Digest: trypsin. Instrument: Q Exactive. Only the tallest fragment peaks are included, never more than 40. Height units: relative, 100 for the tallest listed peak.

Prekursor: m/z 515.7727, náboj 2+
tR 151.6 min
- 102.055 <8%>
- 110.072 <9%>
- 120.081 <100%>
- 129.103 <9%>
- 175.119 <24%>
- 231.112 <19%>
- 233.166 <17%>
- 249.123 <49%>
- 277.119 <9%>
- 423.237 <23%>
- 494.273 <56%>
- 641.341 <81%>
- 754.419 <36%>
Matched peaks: 120.081 is imm(F), 641.341 is y5, 494.273 is y4, 249.123 is a2, 754.419 is y6, 175.119 is y1, 423.237 is y3, 277.119 is b2, 102.055 is a1
Candidate sequences:
- EFLFAFTR	high
Modifications: none; Formula: C51H71N11O12; Theoretical neutral mass: 1029.5284 Da; Error: +2.4 ppm; Bond coverage: 5 of 7; Order not fixed by the main ion series: E1-F2, F6-T7